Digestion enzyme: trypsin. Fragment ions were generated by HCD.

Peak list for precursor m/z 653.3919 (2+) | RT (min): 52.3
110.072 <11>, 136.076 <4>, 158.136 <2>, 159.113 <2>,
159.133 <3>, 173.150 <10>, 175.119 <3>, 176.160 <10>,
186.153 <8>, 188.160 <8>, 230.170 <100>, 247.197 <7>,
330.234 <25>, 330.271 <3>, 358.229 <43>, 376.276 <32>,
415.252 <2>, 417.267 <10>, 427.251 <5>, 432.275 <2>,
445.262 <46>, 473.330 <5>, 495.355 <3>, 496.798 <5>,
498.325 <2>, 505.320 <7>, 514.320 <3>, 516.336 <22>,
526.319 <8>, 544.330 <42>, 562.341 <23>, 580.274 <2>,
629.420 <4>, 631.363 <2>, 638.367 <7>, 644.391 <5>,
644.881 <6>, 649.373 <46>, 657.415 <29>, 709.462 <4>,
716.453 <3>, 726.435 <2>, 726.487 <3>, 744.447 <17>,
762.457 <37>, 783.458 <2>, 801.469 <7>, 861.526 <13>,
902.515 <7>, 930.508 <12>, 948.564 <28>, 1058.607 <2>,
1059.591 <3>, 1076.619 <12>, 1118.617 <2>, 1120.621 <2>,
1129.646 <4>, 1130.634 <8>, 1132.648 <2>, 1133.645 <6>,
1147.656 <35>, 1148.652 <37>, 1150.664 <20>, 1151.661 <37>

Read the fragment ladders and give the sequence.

In neutral form, the 2+ precursor at m/z 653.3919 has a mass of 1304.769 Da.

Reading from the C-terminal end, the y series starts at water plus a proton (19.018):
y1 376.276: +357.258 = K(+229.16)
y2 505.320: +129.044 = E
y3 562.341: +57.021 = G
y4 649.373: +87.032 = S
y5 762.457: +113.084 = L/I
y6 861.526: +99.069 = V
y7 948.564: +87.038 = S
Gap between the last y ion and the whole peptide (MH+): 357.21 = Q with the terminal +229.16

The b ladder begins at 1.007 (a proton) and is read from the N-terminus:
b1 358.229: +357.222 = Q with the terminal +229.16
b2 445.262: +87.033 = S
b3 544.330: +99.068 = V
b4 657.415: +113.085 = L/I
b5 744.447: +87.032 = S
b6 801.469: +57.022 = G
b7 930.508: +129.039 = E
Mass difference, last b ion to MH+ minus H2O: 357.26 = K(+229.16)

Match = [+229.1629]-QSVLSGEK[+229.1629], mass (calc.) = 1304.771 Da. The mass differences alone cannot distinguish L from I.

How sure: secure
Fragment annotation:
- whole tag, 230.17
- a1, 330.23
- b1, 358.23
- y1, 376.28
- a2, 417.27
- b2-H2O, 427.25
- b2, 445.26
- y2, 505.32
- a3, 516.34
- b3-H2O, 526.32
- b3, 544.33
- y3, 562.34
- a4, 629.42
- y4-H2O, 631.36
- precursor-H2O++, 644.39
- precursor-NH3++, 644.88
- y4, 649.37
- b4, 657.42
- a5, 716.45
- b5-H2O, 726.44
- b5, 744.45
- y5, 762.46
- b6-H2O, 783.46
- b6, 801.47
- y6, 861.53
- a7, 902.52
- b7, 930.51
- y7, 948.56